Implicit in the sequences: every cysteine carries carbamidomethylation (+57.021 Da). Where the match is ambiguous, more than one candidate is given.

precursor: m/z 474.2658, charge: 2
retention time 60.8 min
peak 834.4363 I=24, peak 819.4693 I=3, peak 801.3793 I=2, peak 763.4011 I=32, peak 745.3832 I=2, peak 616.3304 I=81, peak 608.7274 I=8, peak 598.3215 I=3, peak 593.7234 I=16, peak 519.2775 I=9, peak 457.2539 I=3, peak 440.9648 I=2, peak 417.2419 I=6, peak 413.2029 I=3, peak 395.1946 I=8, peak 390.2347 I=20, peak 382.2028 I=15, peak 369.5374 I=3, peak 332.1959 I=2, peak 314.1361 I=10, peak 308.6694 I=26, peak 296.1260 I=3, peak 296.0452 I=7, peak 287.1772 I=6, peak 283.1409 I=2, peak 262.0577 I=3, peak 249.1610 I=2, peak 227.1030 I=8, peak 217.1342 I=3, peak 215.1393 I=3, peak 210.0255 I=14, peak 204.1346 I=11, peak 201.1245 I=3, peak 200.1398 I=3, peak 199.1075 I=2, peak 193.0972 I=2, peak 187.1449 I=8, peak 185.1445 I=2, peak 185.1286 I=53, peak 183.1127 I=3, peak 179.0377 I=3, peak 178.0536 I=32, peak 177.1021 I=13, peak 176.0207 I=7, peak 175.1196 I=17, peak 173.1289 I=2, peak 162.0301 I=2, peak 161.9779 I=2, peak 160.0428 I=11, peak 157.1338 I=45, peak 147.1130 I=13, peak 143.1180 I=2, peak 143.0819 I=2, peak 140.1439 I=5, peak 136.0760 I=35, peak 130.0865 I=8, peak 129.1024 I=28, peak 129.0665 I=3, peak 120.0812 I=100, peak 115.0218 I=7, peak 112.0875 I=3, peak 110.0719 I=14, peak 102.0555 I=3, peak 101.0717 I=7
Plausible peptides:
#1 IAFPESVGK (prob. 0.65)
#2 LAFPESVGK (prob. 0.35)
The sequence fits with Ile and with Leu.
Labelled peaks (top candidate): 147.1130 (y1); 204.1346 (y2); 390.2347 (y4); 519.2775 (y5); 616.3304 (y6); 308.6694 (y6 2+); 763.4011 (y7); 382.2028 (y7 2+); 834.4363 (y8); 185.1286 (b2); 332.1959 (b3); 129.1024 (y1-H2O); 130.0865 (y1-NH3); 598.3215 (y6-H2O); 745.3832 (y7-H2O); 157.1338 (a2); 199.1075 (internal PE-CO); 227.1030 (internal PE); 296.1260 (internal PES-H2O); 314.1361 (internal PES); 413.2029 (internal PESV); 102.0555 (imm E); 120.0812 (imm F)

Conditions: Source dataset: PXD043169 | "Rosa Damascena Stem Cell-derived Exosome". The specimen is from Rosa x damascena. Sample details: material: stem cell-derived exosome; extract: SDS-PAGE in-gel tryptic digest. Protease used: trypsin. What were the spectra measured on? Q Exactive.